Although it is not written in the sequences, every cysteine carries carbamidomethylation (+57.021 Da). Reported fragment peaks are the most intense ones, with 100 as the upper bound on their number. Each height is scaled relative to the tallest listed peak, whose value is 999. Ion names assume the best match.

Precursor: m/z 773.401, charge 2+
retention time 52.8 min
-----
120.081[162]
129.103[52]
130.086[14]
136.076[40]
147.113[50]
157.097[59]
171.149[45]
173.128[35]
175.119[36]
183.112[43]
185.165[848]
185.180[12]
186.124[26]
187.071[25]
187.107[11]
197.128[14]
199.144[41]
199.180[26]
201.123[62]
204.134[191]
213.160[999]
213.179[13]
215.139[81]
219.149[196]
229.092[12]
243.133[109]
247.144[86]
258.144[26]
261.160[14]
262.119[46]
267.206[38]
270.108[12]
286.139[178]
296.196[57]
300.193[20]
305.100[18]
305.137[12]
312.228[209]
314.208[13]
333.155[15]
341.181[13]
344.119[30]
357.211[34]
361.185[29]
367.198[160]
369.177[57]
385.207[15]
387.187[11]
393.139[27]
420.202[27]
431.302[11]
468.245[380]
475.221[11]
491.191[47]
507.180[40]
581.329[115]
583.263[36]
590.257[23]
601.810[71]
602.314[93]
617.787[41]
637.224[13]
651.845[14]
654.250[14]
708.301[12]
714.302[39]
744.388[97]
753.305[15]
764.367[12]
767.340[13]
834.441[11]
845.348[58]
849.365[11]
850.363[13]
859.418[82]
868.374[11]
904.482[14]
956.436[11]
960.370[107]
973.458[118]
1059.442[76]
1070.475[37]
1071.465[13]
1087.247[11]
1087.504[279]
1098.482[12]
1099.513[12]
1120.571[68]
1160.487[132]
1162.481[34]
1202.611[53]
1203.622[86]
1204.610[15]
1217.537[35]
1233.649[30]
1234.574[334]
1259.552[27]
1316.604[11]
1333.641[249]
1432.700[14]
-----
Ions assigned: 120.081 = F immonium, 129.103 = y1-H2O, 130.086 = y1-NH3, 136.076 = Y immonium, 147.113 = y1, 171.149 = int VV-CO, 185.165 = a2, 186.124 = y2-H2O, 187.107 = y2-NH3, 197.128 = int IT-H2O, 199.144 = int VV, 204.134 = y2, 213.160 = b2, 215.139 = int IT, 219.149 = int VF-CO, 229.092 = int NN, 247.144 = int VF, 262.119 = int FN, 312.228 = b3, 344.119 = int NND, 361.185 = int VFN, 367.198 = y3, 393.139 = int NDY, 468.245 = y4, 491.191 = int FNND, 507.180 = int NNDY, 581.329 = y5, 617.787 = y10++, 744.388 = y6, 859.418 = y7, 956.436 = y8-NH3, 973.458 = y8, 1070.475 = y9-NH3, 1087.504 = y9, 1217.537 = y10-NH3, 1234.574 = y10, 1316.604 = y11-NH3, 1333.641 = y11, 1432.700 = y12
First choice: IVVFNNDYITYGK (99%)
Elemental formula: C73H108N16O21
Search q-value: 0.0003
Order taken from the database: none
Further peaks fit a co-eluting peptide: VGEVTVDMMYGGMR, charge 2, m/z 772.85; its peaks: 157.097 = b2, 175.119 = y1, 286.139 = b3, 385.207 = b4, 420.202 = y4, 583.263 = y5, 714.302 = y6, 845.348 = y7, 960.370 = y8, 1059.442 = y9, 1160.487 = y10, 1259.552 = y11

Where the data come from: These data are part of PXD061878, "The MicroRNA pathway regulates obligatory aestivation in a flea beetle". The sample was taken from Psylliodes chrysocephalus. Conditions of this sample: material: whole body, adult females (pool of 4). Protein cleavage by trypsin. Instrument: Q Exactive (fragmentation by HCD).